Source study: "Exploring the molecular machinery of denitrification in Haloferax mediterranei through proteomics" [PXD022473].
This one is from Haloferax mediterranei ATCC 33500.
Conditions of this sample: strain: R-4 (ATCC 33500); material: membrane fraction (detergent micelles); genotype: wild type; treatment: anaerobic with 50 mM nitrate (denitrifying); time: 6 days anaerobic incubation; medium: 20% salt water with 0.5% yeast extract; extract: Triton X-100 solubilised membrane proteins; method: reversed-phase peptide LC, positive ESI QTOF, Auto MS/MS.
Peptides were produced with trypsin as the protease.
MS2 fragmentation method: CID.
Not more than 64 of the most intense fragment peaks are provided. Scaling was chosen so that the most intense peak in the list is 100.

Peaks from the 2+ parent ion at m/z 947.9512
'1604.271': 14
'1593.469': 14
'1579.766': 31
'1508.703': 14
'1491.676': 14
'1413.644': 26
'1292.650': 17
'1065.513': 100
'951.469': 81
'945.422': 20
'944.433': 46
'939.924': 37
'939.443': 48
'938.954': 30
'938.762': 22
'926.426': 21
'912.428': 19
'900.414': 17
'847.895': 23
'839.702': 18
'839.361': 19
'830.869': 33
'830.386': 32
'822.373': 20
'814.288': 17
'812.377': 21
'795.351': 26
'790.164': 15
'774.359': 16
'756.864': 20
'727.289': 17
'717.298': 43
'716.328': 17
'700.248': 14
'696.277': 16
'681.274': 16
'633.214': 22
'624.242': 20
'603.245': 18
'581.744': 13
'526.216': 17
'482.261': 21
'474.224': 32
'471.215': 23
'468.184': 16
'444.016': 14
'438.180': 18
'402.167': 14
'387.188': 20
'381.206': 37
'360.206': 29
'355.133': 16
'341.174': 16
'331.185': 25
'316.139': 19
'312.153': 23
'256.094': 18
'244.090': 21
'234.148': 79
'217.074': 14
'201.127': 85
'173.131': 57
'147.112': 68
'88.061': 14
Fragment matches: 147.11 y1 | 234.15 y2 | 381.21 y3 | 482.26 y4 | 951.47 y9 | 1065.51 y10 | 1292.65 y12 | 1508.70 y14 | 1579.77 y15 | 847.90 y16^2 | 201.13 b2 | 387.19 b4 | 474.22 b5 | 717.30 b7 | 830.39 b8 | 944.43 b9 | 1413.64 b14 | 1491.68 y14-NH3 | 812.38 b8-H2O | 926.43 b9-H2O | 173.13 a2 | 938.95 p-H2O^2 | 939.44 p-NH3^2
Candidate: TVDASENINPGDTVTFSK 99%
Error: -4.1 ppm
Matched intensity: 55%
Backbone bonds with an ion: 12 of 17
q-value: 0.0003
Measured neutral mass: 1893.888 Da
Residues whose order the peaks leave open: T1-V2, P10-V14